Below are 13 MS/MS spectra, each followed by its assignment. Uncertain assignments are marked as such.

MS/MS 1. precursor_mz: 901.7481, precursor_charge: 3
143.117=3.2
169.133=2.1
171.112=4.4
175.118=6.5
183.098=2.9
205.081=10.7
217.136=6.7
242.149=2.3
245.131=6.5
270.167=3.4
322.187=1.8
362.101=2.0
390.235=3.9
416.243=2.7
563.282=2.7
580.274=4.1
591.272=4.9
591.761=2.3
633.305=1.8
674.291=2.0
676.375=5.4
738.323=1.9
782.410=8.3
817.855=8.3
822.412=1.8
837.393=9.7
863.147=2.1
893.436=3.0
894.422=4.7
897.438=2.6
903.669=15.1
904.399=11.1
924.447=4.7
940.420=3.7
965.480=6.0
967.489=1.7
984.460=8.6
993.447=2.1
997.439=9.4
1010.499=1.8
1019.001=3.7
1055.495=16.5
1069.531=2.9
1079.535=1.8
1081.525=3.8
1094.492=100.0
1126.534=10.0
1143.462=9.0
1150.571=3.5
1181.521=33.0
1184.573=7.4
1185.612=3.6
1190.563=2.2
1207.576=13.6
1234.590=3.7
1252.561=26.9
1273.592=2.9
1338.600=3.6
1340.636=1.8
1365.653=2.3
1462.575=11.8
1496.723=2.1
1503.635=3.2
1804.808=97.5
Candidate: IMFTSAGSEGTGQALASPGSC(cam)LEEFR
Conf.: good, 90%
Alternative assignments: n/a
Explained intensity: 38%
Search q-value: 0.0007
Organism: Homo sapiens
Specificity: one end was not made by the enzyme
Fragment ions:
mz,ion
175.118,y1
217.136,a2
245.131,b2
322.187,y2
580.274,b5
591.272,y10^2
633.305,b6-H2O
940.420,y7
997.439,y8
1094.492,y9
1181.521,y10
1252.561,y11
1338.600,b14
1365.653,y12

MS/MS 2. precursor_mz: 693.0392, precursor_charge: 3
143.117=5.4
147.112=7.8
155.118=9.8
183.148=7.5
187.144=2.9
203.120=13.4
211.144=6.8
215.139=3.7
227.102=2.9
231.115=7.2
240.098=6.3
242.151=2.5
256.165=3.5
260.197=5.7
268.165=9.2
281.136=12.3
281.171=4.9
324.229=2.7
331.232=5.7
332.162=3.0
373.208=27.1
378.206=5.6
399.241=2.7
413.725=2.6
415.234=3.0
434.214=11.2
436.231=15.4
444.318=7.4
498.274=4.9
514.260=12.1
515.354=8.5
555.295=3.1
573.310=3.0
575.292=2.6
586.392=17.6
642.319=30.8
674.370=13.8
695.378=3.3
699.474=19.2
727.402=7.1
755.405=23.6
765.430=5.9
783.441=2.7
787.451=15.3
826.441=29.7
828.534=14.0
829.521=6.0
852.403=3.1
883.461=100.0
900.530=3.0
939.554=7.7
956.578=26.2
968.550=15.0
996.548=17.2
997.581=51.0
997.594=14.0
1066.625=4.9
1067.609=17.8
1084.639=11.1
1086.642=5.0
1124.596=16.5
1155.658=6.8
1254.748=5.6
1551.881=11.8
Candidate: unknown

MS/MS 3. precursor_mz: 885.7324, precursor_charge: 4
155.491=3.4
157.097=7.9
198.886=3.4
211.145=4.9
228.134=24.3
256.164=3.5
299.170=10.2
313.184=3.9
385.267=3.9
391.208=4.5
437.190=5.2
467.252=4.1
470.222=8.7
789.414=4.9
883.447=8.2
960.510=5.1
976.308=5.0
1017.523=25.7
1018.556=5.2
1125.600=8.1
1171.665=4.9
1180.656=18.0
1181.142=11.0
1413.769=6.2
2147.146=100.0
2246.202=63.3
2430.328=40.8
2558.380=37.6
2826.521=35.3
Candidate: unknown

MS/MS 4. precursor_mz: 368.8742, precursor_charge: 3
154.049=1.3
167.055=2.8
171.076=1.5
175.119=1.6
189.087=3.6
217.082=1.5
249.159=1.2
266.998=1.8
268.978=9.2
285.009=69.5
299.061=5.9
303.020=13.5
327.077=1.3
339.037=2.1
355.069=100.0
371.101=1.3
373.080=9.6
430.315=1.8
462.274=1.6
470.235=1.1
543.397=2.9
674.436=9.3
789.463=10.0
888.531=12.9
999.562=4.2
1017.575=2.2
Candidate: SEVDMLK(me)IR
Conf.: good, 90%
Alternative assignments: n/a
Explained intensity: 18%
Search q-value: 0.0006
Fragment ions:
mz,ion
175.119,y1
189.087,a2
217.082,b2
430.315,y3
543.397,y4
674.436,y5
789.463,y6
888.531,y7
999.562,y8-H2O
1017.575,y8

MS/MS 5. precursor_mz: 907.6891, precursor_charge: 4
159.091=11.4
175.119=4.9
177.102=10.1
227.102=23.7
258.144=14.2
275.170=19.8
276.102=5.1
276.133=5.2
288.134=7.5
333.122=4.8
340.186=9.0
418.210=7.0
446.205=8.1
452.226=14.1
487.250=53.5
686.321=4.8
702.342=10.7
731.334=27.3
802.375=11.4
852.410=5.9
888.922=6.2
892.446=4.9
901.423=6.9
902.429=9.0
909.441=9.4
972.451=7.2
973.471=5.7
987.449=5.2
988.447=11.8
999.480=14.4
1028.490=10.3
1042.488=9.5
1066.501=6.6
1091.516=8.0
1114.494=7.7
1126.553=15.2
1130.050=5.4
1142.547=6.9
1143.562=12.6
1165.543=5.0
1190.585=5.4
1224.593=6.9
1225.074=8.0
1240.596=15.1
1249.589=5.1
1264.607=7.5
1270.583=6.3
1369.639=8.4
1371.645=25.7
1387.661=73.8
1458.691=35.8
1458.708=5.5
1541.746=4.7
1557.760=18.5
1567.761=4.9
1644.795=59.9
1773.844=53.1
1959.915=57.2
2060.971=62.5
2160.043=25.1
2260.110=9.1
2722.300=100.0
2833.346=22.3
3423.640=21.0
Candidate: not identified

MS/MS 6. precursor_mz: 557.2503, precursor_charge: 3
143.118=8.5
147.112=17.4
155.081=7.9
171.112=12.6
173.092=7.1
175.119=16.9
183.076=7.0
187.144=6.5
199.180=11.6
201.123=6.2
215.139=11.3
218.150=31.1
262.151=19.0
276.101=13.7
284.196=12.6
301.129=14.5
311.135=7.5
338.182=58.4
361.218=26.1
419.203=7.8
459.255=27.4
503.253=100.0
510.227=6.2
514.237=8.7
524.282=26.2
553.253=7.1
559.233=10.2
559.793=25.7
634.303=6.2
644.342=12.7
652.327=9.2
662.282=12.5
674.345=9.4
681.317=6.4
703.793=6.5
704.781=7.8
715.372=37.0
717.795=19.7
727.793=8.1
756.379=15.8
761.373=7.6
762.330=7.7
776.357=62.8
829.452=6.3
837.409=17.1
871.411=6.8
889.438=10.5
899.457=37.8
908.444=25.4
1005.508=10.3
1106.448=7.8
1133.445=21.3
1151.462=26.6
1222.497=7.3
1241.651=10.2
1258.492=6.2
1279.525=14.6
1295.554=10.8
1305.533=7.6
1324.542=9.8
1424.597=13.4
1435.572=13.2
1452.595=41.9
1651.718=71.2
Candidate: unidentified

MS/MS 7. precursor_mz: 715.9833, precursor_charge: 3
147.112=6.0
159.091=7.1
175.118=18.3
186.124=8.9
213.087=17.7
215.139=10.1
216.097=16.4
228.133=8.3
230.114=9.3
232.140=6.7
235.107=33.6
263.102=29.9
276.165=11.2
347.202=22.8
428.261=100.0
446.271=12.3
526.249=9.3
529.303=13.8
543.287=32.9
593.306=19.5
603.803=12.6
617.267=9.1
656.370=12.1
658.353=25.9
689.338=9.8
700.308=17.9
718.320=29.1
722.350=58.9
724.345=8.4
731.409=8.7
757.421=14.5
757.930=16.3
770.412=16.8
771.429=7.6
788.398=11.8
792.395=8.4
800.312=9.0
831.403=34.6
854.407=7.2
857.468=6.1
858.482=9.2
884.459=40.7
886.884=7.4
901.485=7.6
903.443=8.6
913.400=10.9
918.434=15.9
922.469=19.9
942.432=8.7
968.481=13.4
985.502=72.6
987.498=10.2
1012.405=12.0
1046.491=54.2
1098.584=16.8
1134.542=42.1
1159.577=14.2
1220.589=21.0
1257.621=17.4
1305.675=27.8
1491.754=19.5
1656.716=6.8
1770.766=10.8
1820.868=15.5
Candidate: DFLNQEGADPDSIEM(ox)VATR plus a sodium ion in place of a proton (+21.982 Da), site not determined
Conf.: good, 90%
Alternative assignments: n/a
Organism: Homo sapiens
Fragment ions:
mz,ion
175.118,y1
235.107,a2
263.102,b2
276.165,y2
347.202,y3
428.261,y4-H2O
446.271,y4
593.306,y5
658.353,y6-CH4SO
700.308,y13^2
722.350,y6
771.429,y7-CH4SO
922.469,y8
942.432,y17^2
1012.405,b9
1134.542,y10
1656.716,y15
1770.766,y16

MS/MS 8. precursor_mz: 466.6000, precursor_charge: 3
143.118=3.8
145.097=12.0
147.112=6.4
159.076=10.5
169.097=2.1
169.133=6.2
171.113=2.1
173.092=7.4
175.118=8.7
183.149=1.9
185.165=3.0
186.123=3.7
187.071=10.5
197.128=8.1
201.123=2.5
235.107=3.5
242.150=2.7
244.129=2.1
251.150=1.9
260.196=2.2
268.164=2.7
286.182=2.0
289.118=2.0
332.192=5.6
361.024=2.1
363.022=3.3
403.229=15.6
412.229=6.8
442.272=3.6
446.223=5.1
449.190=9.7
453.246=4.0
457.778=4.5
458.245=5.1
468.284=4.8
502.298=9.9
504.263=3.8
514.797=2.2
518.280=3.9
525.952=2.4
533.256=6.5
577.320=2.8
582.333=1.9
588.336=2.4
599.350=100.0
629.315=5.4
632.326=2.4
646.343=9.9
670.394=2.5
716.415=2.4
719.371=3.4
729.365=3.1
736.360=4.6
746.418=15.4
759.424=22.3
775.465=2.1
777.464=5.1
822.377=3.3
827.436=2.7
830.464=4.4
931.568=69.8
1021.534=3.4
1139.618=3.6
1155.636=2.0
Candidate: QLQLAQEAAQK(me)R
Conf.: speculative, 20%
Alternative assignments: QLQLAQE(me)AAQKR [speculative, 10%]; QLQLSEVPVLDR selected as M+1 [speculative, 5%]
Fragment ions for the first candidate:
mz,ion
175.118,y1
242.150,b2
458.245,y8^2
514.797,y9^2
716.415,y6
827.436,y7-NH3
1139.618,y10-NH3

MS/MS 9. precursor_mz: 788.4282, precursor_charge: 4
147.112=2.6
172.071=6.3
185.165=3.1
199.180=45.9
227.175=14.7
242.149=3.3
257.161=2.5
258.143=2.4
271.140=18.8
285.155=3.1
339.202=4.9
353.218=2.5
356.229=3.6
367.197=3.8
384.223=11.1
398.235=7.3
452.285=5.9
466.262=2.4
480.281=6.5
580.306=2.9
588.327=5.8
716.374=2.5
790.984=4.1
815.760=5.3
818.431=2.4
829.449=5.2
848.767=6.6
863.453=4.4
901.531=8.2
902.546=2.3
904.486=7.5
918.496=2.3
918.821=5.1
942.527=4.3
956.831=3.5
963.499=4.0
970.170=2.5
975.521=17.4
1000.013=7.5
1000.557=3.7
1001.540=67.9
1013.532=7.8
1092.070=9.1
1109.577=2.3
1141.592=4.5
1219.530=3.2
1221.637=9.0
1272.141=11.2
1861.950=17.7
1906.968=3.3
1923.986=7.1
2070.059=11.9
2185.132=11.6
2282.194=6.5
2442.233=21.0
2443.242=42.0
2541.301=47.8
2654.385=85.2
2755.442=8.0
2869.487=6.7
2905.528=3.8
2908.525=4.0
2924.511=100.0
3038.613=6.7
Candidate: LLGNVLVC(cam)VLAHHFGK(me)EFTPPVQAAYQK
Conf.: fair, 65%
Alternative assignments: LLGNVLVC(cam)VLAHHFGKE(me)FTPPVQAAYQK [speculative, 15%]
The peaks do not settle the modification site.
Fragment ions for the first candidate:
mz,ion
147.112,y1
172.071,internal GN
199.180,a2
227.175,b2
257.161,y2-H2O
258.143,y2-NH3
271.140,internal GNV
285.155,internal LGN
384.223,internal LGNV
398.235,b4
480.281,b5-NH3
580.306,y5
904.486,y8
918.496,y24^3
942.527,b17-H2O^2
975.521,y26^3
1000.013,y17^2
1001.540,y9
1092.070,y19^2
1141.592,y20^2
1221.637,y21^2
1861.950,y16
2070.059,y18
2282.194,y20
2442.233,y21
2443.242,y21 isotope
2541.301,y22
2654.385,y23
2924.511,y26

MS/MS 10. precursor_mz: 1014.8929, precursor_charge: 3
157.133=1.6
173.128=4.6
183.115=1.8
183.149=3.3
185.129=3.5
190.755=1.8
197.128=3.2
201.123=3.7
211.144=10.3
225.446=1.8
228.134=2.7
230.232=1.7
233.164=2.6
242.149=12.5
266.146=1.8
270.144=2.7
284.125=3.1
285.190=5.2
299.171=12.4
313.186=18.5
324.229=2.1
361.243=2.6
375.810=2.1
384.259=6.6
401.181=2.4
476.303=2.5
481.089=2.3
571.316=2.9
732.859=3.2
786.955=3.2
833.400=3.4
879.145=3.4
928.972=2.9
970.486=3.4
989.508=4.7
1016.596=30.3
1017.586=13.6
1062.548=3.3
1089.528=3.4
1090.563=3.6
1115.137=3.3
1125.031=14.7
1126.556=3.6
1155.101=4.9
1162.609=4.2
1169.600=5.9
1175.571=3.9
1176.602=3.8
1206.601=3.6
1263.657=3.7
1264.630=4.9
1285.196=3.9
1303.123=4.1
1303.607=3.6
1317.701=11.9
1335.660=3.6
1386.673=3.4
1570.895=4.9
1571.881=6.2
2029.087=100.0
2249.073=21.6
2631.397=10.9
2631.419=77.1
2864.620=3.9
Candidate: AIGAVPLIQGEYM(ox)IPC(cam)EK(me)VSTLPAITLK
Conf.: speculative, 30%
Alternative assignments: AIGAVPLIQGEYM(ox)IPC(cam)E(me)KVSTLPAITLK [speculative, 5%]
The peaks do not settle the modification site.
Fragment ions for the first candidate:
mz,ion
157.133,a2
185.129,b2
228.134,internal GAV
242.149,b3
285.190,a4
299.171,internal IQG
313.186,b4
324.229,internal PLI
361.243,y3
1090.563,y19^2
1285.196,b24^2
1570.895,y14
2631.419,y23

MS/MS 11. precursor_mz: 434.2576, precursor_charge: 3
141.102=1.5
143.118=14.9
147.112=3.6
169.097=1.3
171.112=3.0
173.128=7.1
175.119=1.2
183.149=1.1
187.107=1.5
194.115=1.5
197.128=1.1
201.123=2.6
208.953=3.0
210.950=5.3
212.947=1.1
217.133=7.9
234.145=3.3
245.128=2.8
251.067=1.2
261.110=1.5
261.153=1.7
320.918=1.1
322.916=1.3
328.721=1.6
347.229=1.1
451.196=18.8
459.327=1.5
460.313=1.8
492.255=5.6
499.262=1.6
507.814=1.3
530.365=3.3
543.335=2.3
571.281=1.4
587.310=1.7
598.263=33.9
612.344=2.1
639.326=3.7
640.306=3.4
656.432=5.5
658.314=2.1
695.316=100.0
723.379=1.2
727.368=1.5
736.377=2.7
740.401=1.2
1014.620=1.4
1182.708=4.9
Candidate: ERN(deam)GLSLAALKK
Conf.: tentative, 40%
Alternative assignments: n/a
Fragment ions:
mz,ion
147.112,y1
459.327,y4
530.365,y5
571.281,b5
640.306,b6-H2O
658.314,b6

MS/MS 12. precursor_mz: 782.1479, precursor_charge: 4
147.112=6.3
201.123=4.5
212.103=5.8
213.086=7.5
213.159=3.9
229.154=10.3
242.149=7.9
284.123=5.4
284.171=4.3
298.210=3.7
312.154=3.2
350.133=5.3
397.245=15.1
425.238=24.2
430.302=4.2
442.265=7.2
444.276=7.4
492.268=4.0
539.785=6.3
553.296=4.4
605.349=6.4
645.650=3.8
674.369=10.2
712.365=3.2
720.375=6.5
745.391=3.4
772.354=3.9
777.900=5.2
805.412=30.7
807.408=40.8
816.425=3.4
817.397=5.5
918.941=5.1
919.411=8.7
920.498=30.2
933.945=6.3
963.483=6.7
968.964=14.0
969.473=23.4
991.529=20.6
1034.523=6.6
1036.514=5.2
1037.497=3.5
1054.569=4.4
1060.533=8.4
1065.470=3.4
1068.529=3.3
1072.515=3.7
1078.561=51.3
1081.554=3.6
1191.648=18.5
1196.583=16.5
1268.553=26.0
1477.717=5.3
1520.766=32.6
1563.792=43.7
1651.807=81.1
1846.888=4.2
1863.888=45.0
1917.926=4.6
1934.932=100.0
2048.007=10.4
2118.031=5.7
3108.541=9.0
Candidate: KVADALTNAVAHVDDMPN(deam)ALSALSDLHAHK
Conf.: good, 85%
Alternative assignments: n/a
Explained intensity: 58%
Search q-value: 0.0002
Organism: Homo sapiens
Fragment ions:
mz,ion
147.112,y1
201.123,internal LS
213.086,internal PN(deam)
242.149,internal AVA
284.123,internal PN(deam)A
284.171,y2
492.268,y4
539.785,y10^2
605.349,y5
645.650,b19^3
720.375,y6
777.900,p-NH3^4
807.408,y7
817.397,b16-H2O^2
920.498,y8
991.529,y9
1078.561,y10
1191.648,b12
1520.766,b15
1651.807,b16
1863.888,b18
1934.932,b19
2048.007,b20
2118.031,b21-NH3

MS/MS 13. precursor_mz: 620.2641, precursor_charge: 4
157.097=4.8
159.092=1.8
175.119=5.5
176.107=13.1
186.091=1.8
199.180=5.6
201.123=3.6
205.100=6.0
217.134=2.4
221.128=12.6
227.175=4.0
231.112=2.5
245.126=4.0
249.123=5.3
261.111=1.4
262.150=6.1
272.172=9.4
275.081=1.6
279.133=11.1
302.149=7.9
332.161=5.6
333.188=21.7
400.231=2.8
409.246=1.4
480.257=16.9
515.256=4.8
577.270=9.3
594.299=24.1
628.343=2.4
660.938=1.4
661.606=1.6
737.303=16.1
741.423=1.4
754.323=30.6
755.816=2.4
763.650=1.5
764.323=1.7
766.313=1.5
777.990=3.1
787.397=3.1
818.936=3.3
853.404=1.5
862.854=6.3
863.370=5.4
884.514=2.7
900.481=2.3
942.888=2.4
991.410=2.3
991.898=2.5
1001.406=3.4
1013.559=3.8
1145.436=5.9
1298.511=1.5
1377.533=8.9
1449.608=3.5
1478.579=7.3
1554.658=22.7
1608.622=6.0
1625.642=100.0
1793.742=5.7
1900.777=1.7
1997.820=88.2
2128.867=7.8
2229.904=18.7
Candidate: FTTMPFLFC(cam)NVNDVC(cam)NFASR, carrying a calcium ion in place of two protons (+37.947 Da) at an undetermined site
Conf.: good, 90%
Alternative assignments: n/a
Organism: Homo sapiens
Fragment ions:
mz,ion
175.119,y1
221.128,a2
231.112,b2-H2O
245.126,y2-NH3
249.123,b2
262.150,y2
275.081,internal C(cam)N
332.161,b3-H2O
333.188,y3
480.257,y4
577.270,y5-NH3
594.299,y5
737.303,y6-NH3
754.323,y6
853.404,y7
1608.622,b13-NH3
1625.642,b13
1900.777,y15
1997.820,y16
2128.867,y17
2229.904,y18

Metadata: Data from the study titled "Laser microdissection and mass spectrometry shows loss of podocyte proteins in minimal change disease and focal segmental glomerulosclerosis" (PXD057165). The material is from Homo sapiens. Enzymatic digestion was performed using trypsin. The instrument used was Q Exactive.